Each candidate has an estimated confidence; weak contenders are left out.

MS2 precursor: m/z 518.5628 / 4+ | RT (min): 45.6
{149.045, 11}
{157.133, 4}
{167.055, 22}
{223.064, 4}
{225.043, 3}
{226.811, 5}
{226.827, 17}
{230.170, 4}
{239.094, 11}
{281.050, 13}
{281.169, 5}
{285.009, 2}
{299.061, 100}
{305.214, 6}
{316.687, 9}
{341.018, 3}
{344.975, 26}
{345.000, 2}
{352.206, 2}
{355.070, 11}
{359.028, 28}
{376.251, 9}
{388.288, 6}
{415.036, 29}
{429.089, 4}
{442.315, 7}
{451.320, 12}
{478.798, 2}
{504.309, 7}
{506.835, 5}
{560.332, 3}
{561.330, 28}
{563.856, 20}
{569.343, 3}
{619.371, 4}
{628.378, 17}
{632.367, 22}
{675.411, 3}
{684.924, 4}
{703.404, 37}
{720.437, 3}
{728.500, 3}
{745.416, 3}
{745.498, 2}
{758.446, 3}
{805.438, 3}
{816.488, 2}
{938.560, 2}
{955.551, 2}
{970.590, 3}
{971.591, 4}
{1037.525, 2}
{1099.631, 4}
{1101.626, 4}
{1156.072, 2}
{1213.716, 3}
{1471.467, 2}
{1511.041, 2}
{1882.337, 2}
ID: (+304.21)-AQGAALENEK(+304.21)K(+304.21), 0.50; alternatively (+304.21)-AQGAAIENEK(+304.21)K(+304.21), 0.50
Precursor neutral mass: 2070.222 Da
Marked peaks for the first candidate: b5 = 703.40; b3 = 561.33; b4 = 632.37; y4++ = 563.86; y5++ = 628.38; y1 = 451.32; b1 = 376.25; y2++ = 442.32; b2 = 504.31; whole tag = 305.21; y3++ = 506.84; y6++ = 684.92; y5-H2O++ = 619.37; a5 = 675.41; internal-ENEK(+304.21) = 805.44; y7++ = 720.44; b6 = 816.49

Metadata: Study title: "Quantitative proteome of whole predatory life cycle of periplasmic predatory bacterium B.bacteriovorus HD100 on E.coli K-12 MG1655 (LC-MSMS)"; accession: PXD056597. Sample from Bdellovibrio bacteriovorus HD100. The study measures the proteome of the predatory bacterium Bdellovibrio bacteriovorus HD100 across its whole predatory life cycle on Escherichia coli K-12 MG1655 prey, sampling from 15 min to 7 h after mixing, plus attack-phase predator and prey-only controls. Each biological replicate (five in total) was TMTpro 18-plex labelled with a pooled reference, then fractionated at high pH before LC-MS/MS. Conditions of this sample: strain: HD100 and K-12 MG1655; material: cell pellet; genotype: wild type; medium: Ca/HEPES buffer. Enzymatic digestion was performed using trypsin. Recorded on Orbitrap Fusion Lumos.